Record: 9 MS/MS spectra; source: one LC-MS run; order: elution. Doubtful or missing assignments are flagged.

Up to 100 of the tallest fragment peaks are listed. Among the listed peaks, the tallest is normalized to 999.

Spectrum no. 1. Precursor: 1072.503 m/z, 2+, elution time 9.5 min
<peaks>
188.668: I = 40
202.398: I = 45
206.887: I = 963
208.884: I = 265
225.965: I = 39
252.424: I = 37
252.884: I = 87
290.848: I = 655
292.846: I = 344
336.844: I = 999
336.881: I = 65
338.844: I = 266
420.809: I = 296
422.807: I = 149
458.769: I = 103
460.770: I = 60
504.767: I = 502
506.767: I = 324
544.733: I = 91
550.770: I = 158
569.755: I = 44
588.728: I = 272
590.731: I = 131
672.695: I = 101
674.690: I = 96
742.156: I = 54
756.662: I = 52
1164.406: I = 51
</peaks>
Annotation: no ion series assigned
Top candidate: unassigned

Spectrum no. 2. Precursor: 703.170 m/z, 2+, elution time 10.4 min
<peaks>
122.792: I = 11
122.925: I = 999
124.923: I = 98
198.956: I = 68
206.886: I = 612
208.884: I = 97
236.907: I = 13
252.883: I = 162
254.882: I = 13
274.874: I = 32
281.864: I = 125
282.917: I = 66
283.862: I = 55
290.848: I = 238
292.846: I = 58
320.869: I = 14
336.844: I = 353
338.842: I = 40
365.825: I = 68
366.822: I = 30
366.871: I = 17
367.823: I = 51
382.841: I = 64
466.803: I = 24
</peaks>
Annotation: no ion series assigned
Top candidate: no reliable match

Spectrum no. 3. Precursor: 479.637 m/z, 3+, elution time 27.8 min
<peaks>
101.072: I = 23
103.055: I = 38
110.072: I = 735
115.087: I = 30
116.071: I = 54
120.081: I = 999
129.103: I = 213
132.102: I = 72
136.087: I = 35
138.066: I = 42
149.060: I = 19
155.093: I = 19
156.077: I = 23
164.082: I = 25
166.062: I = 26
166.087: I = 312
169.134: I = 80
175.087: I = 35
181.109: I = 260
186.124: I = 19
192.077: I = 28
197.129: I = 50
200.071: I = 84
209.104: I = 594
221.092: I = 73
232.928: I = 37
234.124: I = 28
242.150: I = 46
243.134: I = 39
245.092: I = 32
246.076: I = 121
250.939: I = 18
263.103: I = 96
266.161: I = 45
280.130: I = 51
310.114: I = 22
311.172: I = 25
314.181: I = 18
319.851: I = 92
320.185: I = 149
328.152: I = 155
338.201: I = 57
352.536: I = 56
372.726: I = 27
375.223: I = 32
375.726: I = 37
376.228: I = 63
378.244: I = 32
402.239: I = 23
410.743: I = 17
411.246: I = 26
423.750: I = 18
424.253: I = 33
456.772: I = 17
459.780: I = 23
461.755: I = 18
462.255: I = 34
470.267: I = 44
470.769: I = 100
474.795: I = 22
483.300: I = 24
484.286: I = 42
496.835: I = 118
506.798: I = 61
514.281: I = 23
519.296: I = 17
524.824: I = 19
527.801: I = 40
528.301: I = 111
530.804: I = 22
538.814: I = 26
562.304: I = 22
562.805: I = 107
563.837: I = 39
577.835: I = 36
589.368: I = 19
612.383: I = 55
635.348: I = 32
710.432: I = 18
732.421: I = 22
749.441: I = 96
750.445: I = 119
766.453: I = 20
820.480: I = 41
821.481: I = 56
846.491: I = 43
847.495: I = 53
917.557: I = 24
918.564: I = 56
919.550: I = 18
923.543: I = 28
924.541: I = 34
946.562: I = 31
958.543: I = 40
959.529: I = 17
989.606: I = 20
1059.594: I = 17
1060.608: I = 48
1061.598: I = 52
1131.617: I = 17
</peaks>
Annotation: 132.102 [y1+]; 766.453 [b7+]; 483.300 [b9++]; 589.368 [b11++]; 242.150 [y2-H2O+]; 243.134 [y2-NH3+]; 989.606 [y9-NH3+]; 612.383 [b6-NH3+]; 749.441 [b7-NH3+]; 375.223 [b7-NH3++]; 101.072 [imm(Q)]; 110.072 [imm(H)]
Top candidate: KSSKVVHKAVLQL [30%]

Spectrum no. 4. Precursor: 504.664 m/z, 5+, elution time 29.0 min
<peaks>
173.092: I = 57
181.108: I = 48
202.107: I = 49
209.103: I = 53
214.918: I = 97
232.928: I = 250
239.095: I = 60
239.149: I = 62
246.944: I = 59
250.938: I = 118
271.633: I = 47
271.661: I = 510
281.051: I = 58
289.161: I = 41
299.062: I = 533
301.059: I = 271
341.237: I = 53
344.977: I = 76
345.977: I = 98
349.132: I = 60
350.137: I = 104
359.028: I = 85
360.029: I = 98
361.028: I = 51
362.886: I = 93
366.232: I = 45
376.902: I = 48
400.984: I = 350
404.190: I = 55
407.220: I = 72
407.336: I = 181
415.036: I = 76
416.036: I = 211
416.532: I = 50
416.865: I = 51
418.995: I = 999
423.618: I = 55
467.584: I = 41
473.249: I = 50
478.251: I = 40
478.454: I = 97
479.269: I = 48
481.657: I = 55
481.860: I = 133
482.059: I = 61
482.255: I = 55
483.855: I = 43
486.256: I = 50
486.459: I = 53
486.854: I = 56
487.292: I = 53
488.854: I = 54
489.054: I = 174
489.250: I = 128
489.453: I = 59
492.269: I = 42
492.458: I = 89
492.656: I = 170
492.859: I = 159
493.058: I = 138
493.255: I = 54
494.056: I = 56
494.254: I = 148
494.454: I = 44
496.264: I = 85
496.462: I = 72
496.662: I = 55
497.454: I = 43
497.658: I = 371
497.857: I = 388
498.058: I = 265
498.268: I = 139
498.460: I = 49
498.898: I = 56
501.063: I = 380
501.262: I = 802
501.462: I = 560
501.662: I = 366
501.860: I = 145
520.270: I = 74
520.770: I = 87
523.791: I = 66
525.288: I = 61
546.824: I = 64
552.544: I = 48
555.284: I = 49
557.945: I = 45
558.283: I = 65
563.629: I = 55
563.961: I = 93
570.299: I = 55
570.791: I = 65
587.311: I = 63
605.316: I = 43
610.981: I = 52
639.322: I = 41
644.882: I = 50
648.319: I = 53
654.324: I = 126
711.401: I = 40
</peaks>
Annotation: 173.092 [y2+]; 271.661 [y5++]; 407.220 [y8++]; 520.270 [y10++]; 570.791 [y11++]; 481.657 [y21^5]; 525.288 [b4+]; 654.324 [y6-NH3+]; 501.063 [precursor-H2O^5]; 501.262 [precursor-NH3^5]; 481.860 [y21^5 isotope]; 482.059 [y21^5 2nd isotope]; 482.255 [y21^5 3rd isotope]; 501.462 [precursor-NH3^5 isotope]; 501.662 [precursor-NH3^5 2nd isotope]; 501.860 [precursor-NH3^5 3rd isotope]; 520.770 [y10++ isotope]
Top candidate: DRRPSRQTPRETPEAAEGRRPG [80%]

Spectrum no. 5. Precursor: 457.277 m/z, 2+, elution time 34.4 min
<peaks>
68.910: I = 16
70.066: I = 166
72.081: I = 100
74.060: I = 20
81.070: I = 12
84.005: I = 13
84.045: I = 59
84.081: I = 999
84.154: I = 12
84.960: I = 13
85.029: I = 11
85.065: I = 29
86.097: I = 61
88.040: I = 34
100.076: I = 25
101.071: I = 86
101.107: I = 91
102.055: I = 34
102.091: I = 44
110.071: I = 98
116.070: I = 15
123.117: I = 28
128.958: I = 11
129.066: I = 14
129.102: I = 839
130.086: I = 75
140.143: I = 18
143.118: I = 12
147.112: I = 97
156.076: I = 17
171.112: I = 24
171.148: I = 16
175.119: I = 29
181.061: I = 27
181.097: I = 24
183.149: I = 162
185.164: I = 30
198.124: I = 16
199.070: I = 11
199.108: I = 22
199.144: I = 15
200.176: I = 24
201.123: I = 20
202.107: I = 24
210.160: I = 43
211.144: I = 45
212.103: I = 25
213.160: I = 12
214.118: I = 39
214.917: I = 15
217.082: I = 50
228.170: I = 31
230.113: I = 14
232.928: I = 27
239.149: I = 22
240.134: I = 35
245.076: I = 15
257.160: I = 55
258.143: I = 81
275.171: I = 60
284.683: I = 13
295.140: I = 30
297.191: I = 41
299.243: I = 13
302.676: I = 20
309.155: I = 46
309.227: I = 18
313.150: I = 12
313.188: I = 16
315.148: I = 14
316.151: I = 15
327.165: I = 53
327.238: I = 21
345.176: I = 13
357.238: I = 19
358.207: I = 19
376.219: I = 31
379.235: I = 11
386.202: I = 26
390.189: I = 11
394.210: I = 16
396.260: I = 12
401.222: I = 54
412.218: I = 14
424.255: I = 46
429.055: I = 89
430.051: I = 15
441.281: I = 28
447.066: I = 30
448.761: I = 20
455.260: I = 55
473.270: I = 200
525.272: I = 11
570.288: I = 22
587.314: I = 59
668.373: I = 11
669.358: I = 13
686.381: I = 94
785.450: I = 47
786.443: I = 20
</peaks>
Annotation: 147.112 [y1+]; 275.171 [y2+]; 376.219 [y3+]; 473.270 [y4+]; 587.314 [y5+]; 686.381 [y6+]; 785.450 [y7+]; 228.170 [b2+]; 327.238 [b3+]; 441.281 [b4+]; 129.102 [y1-H2O+]; 130.086 [y1-NH3+]; 257.160 [y2-H2O+]; 258.143 [y2-NH3+]; 358.207 [y3-H2O+]; 455.260 [y4-H2O+]; 570.288 [y5-NH3+]; 668.373 [y6-H2O+]; 669.358 [y6-NH3+]; 210.160 [b2-H2O+]; 211.144 [b2-NH3+]; 309.227 [b3-H2O+]; 424.255 [b4-NH3+]; 101.107 [a1+]; 200.176 [a2+]; 299.243 [a3+]; 448.761 [precursor-NH3++]; 295.140 [internal NPT-H2O]; 309.155 [internal PTQ-H2O]; 313.150 [internal NPT]; 313.188 [internal VVN]; 327.165 [internal PTQ]; 412.218 [internal VNPT]; 70.066 [imm(P)]; 72.081 [imm(V)]; 74.060 [imm(T)]; 84.045 [imm(Q-NH3)]; 84.081 [imm(K-NH3)]; 101.071 [imm(Q)]
Top candidate: KVVNPTQK [99%]
Modified residues: none

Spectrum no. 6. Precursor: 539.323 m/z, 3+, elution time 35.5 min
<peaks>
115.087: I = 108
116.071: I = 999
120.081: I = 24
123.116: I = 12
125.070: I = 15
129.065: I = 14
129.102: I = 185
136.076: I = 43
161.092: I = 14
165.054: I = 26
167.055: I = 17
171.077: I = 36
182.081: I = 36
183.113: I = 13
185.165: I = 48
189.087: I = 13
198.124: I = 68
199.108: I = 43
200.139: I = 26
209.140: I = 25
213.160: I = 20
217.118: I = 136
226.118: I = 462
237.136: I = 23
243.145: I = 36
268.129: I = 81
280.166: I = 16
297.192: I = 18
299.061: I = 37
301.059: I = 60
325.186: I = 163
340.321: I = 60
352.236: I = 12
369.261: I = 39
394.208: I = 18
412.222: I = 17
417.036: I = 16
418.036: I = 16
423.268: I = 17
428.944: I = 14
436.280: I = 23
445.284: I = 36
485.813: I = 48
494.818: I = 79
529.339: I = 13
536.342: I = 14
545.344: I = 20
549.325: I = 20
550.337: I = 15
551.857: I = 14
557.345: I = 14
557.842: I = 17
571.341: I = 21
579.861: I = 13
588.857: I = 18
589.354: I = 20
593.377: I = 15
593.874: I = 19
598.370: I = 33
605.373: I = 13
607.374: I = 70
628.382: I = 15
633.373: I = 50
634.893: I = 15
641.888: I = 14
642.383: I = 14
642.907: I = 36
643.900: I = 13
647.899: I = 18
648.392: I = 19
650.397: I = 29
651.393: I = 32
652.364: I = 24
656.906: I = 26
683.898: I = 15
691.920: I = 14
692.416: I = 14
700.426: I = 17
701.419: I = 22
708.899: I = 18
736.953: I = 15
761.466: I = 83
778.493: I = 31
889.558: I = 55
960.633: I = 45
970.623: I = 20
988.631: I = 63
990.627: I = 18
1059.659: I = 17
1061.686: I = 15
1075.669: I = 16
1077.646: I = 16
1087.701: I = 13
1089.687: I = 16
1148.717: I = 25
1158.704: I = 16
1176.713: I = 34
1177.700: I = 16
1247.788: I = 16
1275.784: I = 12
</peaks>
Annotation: 116.071 [y1+]; 217.118 [y2+]; 213.160 [b2+]; 369.261 [b3+]; 633.373 [b5+]; 761.466 [b6+]; 889.558 [b7+]; 445.284 [b7++]; 988.631 [b8+]; 494.818 [b8++]; 607.374 [b10++]; 656.906 [b11++]; 700.426 [b12++]; 199.108 [y2-H2O+]; 352.236 [b3-NH3+]; 436.280 [b7-H2O++]; 970.623 [b8-H2O+]; 485.813 [b8-H2O++]; 598.370 [b10-H2O++]; 647.899 [b11-H2O++]; 648.392 [b11-NH3++]; 185.165 [a2+]; 605.373 [a5+]; 960.633 [a8+]; 161.092 [internal ST-CO]; 171.077 [internal ST-H2O]; 189.087 [internal ST]; 198.124 [internal PQ-CO]; 226.118 [internal PQ]; 325.186 [internal VPQ]; 412.222 [internal PQVS]; 136.076 [imm(Y)]
Top candidate: LVRYTKKVPQVSTP [99%]
Modified residues: none

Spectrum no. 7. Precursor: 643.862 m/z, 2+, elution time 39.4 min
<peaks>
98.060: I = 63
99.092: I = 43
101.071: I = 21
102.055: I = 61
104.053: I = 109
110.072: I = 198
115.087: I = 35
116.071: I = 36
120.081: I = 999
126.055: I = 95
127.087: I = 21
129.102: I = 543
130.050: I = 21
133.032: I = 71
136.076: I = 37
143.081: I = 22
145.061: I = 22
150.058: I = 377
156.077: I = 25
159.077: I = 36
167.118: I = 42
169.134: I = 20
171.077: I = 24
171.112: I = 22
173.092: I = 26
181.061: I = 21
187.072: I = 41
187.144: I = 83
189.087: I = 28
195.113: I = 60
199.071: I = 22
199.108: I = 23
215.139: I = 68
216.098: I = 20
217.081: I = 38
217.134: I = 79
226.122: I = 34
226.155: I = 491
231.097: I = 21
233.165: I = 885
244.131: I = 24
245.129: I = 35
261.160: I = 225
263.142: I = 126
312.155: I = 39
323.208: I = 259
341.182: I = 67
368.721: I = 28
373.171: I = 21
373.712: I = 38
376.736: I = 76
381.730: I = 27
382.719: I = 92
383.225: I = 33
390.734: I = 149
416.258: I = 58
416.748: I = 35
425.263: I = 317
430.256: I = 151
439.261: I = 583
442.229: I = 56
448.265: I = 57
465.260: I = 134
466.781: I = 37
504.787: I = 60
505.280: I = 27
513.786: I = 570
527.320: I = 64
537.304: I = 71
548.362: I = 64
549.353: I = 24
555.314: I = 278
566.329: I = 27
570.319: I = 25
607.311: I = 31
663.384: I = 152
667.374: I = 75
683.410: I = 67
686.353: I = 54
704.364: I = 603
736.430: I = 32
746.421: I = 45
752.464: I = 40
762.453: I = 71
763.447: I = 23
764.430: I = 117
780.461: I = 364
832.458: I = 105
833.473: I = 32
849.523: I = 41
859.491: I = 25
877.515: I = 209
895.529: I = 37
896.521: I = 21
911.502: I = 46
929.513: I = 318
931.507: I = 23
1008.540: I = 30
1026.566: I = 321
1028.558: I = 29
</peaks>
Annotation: 150.058 [y1+]; 263.142 [y2+]; 607.311 [y5+]; 704.364 [y6+]; 832.458 [y7+]; 929.513 [y8+]; 465.260 [y8++]; 1026.566 [y9+]; 513.786 [y9++]; 261.160 [b2+]; 686.353 [y6-H2O+]; 911.502 [y8-H2O+]; 566.329 [b5-NH3+]; 663.384 [b6-NH3+]; 233.165 [a2+]; 167.118 [internal PP-CO]; 187.144 [internal TL-CO]; 189.087 [internal DT-CO]; 195.113 [internal PP]; 199.071 [internal DT-H2O]; 215.139 [internal TL]; 217.081 [internal DT]; 217.134 [internal FP-CO]; 226.155 [internal PK]; 244.131 [internal KD]; 245.129 [internal FP]; 323.208 [internal PPK]; 341.182 [internal PKD]; 442.229 [internal PKDT]; 555.314 [internal PKDTL]; 667.374 [internal PKPKDT]; 104.053 [imm(M)]; 120.081 [imm(F)]
Top candidate: LFPPKPKDTLM [98%]
Modified residues: none

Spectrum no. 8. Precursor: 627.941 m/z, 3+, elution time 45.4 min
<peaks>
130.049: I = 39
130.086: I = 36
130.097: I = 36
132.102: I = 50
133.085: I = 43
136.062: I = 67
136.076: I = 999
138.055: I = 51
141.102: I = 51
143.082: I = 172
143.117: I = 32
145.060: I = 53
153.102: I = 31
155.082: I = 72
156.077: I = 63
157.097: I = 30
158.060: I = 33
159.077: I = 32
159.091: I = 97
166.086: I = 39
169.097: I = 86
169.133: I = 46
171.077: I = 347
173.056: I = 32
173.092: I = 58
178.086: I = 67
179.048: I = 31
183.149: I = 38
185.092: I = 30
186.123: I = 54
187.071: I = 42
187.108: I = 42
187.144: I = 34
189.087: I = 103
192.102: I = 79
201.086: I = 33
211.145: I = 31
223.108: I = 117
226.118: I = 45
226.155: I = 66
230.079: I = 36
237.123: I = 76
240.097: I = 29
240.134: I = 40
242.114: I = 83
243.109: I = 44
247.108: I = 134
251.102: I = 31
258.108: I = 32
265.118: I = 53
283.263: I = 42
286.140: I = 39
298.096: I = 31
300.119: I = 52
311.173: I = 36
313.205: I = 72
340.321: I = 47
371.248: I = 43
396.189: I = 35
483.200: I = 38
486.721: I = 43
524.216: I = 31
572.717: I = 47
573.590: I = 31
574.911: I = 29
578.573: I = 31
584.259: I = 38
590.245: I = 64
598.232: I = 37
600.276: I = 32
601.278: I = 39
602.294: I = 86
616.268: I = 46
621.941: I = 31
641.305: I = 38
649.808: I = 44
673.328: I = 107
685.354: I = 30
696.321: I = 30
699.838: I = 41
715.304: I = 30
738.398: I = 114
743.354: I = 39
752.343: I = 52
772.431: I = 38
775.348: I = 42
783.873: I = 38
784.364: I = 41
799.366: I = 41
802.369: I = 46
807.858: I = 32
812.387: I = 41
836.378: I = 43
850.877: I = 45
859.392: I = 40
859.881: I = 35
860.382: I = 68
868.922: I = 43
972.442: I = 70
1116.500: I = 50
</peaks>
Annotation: no ion series assigned
Top candidate: no reliable match

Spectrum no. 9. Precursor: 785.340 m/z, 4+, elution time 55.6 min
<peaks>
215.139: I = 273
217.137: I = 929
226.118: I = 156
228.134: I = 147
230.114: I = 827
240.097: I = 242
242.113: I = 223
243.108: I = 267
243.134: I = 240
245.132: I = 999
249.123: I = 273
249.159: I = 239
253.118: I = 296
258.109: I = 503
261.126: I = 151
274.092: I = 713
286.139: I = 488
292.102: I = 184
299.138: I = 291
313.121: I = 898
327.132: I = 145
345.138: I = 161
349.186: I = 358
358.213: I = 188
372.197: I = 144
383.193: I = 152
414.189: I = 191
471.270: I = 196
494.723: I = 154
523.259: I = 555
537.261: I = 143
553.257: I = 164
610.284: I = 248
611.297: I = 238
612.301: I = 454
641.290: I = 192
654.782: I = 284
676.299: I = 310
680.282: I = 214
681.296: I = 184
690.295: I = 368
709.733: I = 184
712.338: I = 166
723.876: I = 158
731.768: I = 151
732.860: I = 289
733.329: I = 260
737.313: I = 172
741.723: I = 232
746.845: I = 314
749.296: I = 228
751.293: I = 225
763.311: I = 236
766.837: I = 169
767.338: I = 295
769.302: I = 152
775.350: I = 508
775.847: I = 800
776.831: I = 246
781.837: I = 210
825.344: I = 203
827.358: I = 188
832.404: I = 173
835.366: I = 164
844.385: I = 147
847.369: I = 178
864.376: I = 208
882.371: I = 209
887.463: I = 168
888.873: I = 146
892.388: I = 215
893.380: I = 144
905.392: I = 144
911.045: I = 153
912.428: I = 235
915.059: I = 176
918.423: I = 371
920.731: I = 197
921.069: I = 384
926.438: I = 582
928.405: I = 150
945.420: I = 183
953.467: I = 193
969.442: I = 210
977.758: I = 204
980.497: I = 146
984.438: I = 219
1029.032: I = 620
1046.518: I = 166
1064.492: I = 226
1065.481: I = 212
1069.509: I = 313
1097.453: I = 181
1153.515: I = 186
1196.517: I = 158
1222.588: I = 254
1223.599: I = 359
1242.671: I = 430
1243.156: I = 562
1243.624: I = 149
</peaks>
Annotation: no ion series assigned
Top candidate: no confident match

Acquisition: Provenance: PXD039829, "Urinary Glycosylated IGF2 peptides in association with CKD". Sample species: Homo sapiens. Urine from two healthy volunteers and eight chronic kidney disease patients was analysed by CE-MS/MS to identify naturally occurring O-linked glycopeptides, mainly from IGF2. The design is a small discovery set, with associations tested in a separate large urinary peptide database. Urine diluted with urea/NH4OH/SDS, 20 kDa ultrafiltration, PD-10 desalting, lyophilised, reconstituted in water; CE-MS/MS on Orbitrap Velos, positive mode, HCD top 20. Conditions of this sample: material: urine; method: CE-MS/MS, Orbitrap Velos, positive mode, HCD. Data were acquired on peptides that had not been treated with a protease.